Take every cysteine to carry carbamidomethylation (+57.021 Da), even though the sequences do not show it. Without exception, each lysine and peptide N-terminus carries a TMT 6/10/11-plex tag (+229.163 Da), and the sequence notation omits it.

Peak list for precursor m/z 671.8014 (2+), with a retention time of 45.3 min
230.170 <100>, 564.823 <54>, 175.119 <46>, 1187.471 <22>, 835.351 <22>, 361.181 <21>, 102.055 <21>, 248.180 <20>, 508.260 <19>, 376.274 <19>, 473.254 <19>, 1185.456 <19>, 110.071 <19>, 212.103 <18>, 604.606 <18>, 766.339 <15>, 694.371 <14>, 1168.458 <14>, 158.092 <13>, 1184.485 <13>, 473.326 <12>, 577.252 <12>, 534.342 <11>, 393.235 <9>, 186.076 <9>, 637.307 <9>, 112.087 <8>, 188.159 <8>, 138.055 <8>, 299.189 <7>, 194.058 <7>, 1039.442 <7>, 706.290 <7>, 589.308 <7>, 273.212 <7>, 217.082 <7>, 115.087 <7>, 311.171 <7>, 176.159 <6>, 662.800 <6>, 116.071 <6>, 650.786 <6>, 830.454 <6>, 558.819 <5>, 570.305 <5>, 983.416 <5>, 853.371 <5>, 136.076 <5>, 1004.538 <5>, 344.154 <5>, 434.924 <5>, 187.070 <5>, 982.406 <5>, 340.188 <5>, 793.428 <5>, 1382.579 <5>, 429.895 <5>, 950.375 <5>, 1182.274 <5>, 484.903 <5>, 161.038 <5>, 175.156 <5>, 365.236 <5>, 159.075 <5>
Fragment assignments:
m/z 102.055: immonium E
m/z 112.087: immonium R-NH3
m/z 136.076: immonium Y
m/z 158.092: y1-NH3
m/z 175.119: y1
m/z 230.170: tag ion
m/z 344.154: y3-NH3
m/z 361.181: y3
m/z 365.236: a1
m/z 393.235: b1
m/z 508.260: b2
m/z 577.252: y5
m/z 637.307: b3
m/z 662.800: parent-H2O^2+
m/z 706.290: y6
m/z 766.339: b4
m/z 835.351: y7
m/z 853.371: b5
m/z 950.375: y8
m/z 982.406: b6
m/z 983.416: b6 isotope
m/z 1039.442: b7
Likeliest peptide: YN[Deamidated]EESEGER, 0.99
Mods: deamidation on N2
Precursor mass error: -0.4 ppm
Matched intensity: 45%
Bond coverage: 8 of 8
Observed mass: 1341.588 Da

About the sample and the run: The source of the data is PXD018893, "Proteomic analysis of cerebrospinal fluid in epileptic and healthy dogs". Sampled organism(s): Canis lupus familiaris. Recorded for this sample: material: cerebrospinal fluid. Peptides were generated by digestion with trypsin. Acquired on Q Exactive Plus.